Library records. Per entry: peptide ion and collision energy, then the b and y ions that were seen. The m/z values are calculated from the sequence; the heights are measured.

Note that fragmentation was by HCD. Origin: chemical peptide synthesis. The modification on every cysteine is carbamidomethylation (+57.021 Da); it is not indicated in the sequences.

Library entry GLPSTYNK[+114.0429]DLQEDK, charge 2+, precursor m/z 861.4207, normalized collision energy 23
- 262.140  20 "y2"
- 391.182  20 "y3"
- 519.241  20 "y4"
- 632.325  30 "y5"
- 684.326  20 "y10 2+"
- 747.352  20 "y6"
- 776.368  999 "y12 2+"
- 832.910  20 "y13 2+"
- 975.489  10 "b8"
- 989.490  20 "y7"
- 1103.533  40 "y8"
- 1203.600  10 "b10"
- 1266.596  30 "y9"
- 1331.659  10 "b11"
- 1367.644  20 "y10"
- 1454.676  20 "y11"
- 1460.702  20 "b12"
- 1551.729  20 "y12"

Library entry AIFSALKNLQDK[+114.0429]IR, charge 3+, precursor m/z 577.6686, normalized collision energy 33
- 175.119  90 "y1"
- 185.128  240 "b2"
- 288.203  40 "y2"
- 332.197  30 "b3"
- 419.229  60 "b4"
- 443.759  10 "y6 2+"
- 530.341  100 "y3"
- 564.828  190 "y8 2+"
- 603.350  10 "b6"
- 621.370  190 "y9 2+"
- 645.368  200 "y4"
- 656.888  270 "y10 2+"
- 700.404  579 "y11 2+"
- 773.426  190 "y5"
- 773.939  999 "y12 2+"
- 845.488  40 "b8"
- 886.510  140 "y6"
- 1000.553  380 "y7"
- 1128.648  130 "y8"
- 1241.732  20 "y9"

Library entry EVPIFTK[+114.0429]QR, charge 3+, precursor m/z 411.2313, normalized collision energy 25
- 175.119  80 "y1"
- 229.118  170 "b2"
- 303.178  190 "y2"
- 323.685  80 "y4 2+"
- 397.219  250 "y5 2+"
- 453.761  50 "y6 2+"
- 465.258  100 "b7 2+"
- 502.288  999 "y7 2+"
- 545.315  150 "y3"
- 646.363  310 "y4"
- 793.432  879 "y5"
- 906.516  150 "y6"

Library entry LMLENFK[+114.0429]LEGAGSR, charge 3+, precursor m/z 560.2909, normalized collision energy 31
- 175.119  110 "y1"
- 195.608  10 "y4 2+"
- 245.132  490 "b2"
- 262.151  40 "y2"
- 319.172  220 "y3"
- 345.182  20 "y7 2+"
- 358.216  60 "b3"
- 390.210  170 "y4"
- 447.231  999 "y5"
- 466.251  150 "y8 2+"
- 487.258  60 "b4"
- 495.758  20 "b7 2+"
- 539.786  200 "y9 2+"
- 576.274  889 "y6"
- 596.807  260 "y10 2+"
- 601.301  30 "b5"
- 661.328  220 "y11 2+"
- 689.358  909 "y7"
- 709.361  90 "b12 2+"
- 717.870  430 "y12 2+"
- 748.370  70 "b6"
- 783.391  160 "y13 2+"
- 931.496  210 "y8"
- 990.508  60 "b7"
- 1078.564  100 "y9"
- 1192.607  80 "y10"
- 1321.650  20 "y11"

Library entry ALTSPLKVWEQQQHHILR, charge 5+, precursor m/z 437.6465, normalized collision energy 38
- 175.119  999 "y1"
- 185.128  321 "b2"
- 269.677  161 "y4 2+"
- 288.203  535 "y2"
- 338.206  143 "y5 2+"
- 401.287  553 "y3"
- 538.346  910 "y4"
- 594.815  71 "y9 2+"
- 595.313  107 "b15 3+"
- 675.405  518 "y5"
- 687.855  161 "y10 2+"
- 737.389  107 "y11 2+"
- 801.437  71 "y12 2+"
- 803.464  143 "y6"
- 931.522  161 "y7"
- 1059.581  125 "y8"
- 1188.623  107 "y9"
- 1374.703  36 "y10"

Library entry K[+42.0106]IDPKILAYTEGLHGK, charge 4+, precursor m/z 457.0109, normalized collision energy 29
- 147.113  20 "y1"
- 171.100  20 "y3 2+"
- 204.134  110 "y2"
- 256.153  50 "y5 2+"
- 284.197  300 "b2"
- 312.689  20 "b5 2+"
- 320.674  30 "y6 2+"
- 341.193  200 "y3"
- 369.231  20 "b6 2+"
- 371.198  120 "y7 2+"
- 399.224  999 "b3"
- 425.773  30 "b7 2+"
- 452.730  110 "y8 2+"
- 454.277  60 "y4"
- 461.292  60 "b8 2+"
- 476.273  440 "y13 3+"
- 488.248  80 "y9 2+"
- 511.299  420 "y5"
- 544.790  80 "y10 2+"
- 601.332  80 "y11 2+"
- 640.341  360 "y6"
- 665.380  90 "y12 2+"
- 713.906  20 "y13 2+"
- 737.456  40 "b6"
- 741.389  370 "y7"
- 850.540  10 "b7"
- 904.452  130 "y8"
- 921.577  50 "b8"
- 975.489  100 "y9"
- 1088.573  30 "y10"

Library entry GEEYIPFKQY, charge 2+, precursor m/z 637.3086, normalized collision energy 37
- 182.081  140 "y1"
- 187.071  999 "b2"
- 310.140  130 "y2"
- 316.114  769 "b3"
- 341.682  30 "y5 2+"
- 438.235  360 "y3"
- 479.177  120 "b4"
- 585.303  70 "y4"
- 682.356  410 "y5"
- 795.440  70 "y6"

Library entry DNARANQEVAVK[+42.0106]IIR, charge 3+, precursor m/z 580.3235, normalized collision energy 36
- 175.119  140 "y1"
- 230.077  90 "b2"
- 286.200  30 "y4 2+"
- 288.203  90 "y2"
- 321.651  60 "b6 2+"
- 335.734  40 "y5 2+"
- 385.681  110 "b7 2+"
- 401.287  190 "y3"
- 450.202  90 "b8 2+"
- 457.215  60 "b4"
- 499.736  10 "b9 2+"
- 528.253  50 "b5"
- 571.393  410 "y4"
- 642.295  180 "b6"
- 670.461  440 "y5"
- 719.928  10 "y12 2+"
- 741.498  999 "y6"
- 755.447  80 "y13 2+"
- 770.354  270 "b7"
- 840.567  360 "y7"
- 899.397  509 "b8"
- 969.609  100 "y8"
- 998.465  60 "b9"
- 1069.502  80 "b10"
- 1168.571  20 "b11"

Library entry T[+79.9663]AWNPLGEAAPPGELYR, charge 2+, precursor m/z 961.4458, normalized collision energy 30
- 175.119  30 "y1"
- 338.182  30 "y2"
- 439.138  50 "b3"
- 451.266  40 "y3"
- 637.330  20 "y5"
- 685.359  170 "y13 2+"
- 734.383  70 "y6"
- 742.381  90 "y14 2+"
- 763.317  20 "b6"
- 831.436  999 "y7"
- 902.473  250 "y8"
- 973.510  200 "y9"
- 1091.456  20 "b10"
- 1102.553  120 "y10"
- 1159.574  300 "y11"
- 1272.658  40 "y12"
- 1369.711  410 "y13"
- 1483.754  160 "y14"

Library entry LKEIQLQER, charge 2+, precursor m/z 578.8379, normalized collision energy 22
- 175.119  120 "y1"
- 242.186  829 "b2"
- 304.162  90 "y2"
- 371.229  350 "b3"
- 432.220  150 "y3"
- 484.313  160 "b4"
- 522.296  689 "y8 2+"
- 545.304  240 "y4"
- 612.372  80 "b5"
- 673.363  360 "y5"
- 725.456  60 "b6"
- 786.447  330 "y6"
- 853.514  30 "b7"
- 915.489  999 "y7"
- 982.557  40 "b8"
- 1043.584  10 "y8"

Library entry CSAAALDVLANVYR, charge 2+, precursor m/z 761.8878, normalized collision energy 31
- 175.119  170 "y1"
- 248.070  210 "b2"
- 319.107  589 "b3"
- 338.182  120 "y2"
- 390.144  300 "b4"
- 461.181  230 "b5"
- 551.294  200 "y4"
- 574.265  100 "b6"
- 622.331  340 "y5"
- 689.292  80 "b7"
- 735.415  450 "y6"
- 788.361  70 "b8"
- 834.483  460 "y7"
- 949.510  909 "y8"
- 1062.594  999 "y9"
- 1133.631  849 "y10"
- 1204.668  410 "y11"
- 1275.706  250 "y12"